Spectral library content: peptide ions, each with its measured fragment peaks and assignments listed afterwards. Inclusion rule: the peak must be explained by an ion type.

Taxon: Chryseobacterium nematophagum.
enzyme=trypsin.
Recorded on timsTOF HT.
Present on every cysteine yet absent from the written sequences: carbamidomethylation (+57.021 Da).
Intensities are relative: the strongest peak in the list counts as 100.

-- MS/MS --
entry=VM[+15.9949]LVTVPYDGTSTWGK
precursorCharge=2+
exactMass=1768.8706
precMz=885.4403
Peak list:
247.115=4 b2+
261.124=3 PY internal
360.195=28 b3+
431.268=10 a4+
459.264=18 b4+
461.238=3 TVPY internal
496.312=3 b5-CH4SO+
532.316=2 a5+
542.302=26 b5-H2O+
560.313=18 b5+
631.383=7 a6+
641.372=20 b6-H2O+
659.380=30 b6+
736.360=3 y7+
827.402=4 y15-NH3++
851.387=3 y8+
876.439=8 precursor-H2O++
1014.457=3 y9+
1093.497=2 y10-H2O+
1111.505=100 y10+
1210.572=12 y11+
1311.621=24 y12+
1410.702=3 y13+
1523.780=9 y14+
1769.871=48 precursor+
Confidence in the match: firm, 99%

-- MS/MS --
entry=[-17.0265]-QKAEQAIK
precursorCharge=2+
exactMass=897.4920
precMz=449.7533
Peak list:
260.196=5 y2+
283.175=5 a3+
311.171=10 b3+
422.202=7 b4-H2O+
442.272=7 y4-NH3+
459.293=8 y4+
551.251=6 b5-NH3+
568.275=11 b5+
570.321=6 y5-H2O+
588.338=23 y5+
621.298=6 b6-H2O+
622.287=8 b6-NH3+
639.310=26 b6+
641.352=6 y6-H2O+
659.371=42 y6+
898.504=100 precursor+
Confidence in the match: firm, 99%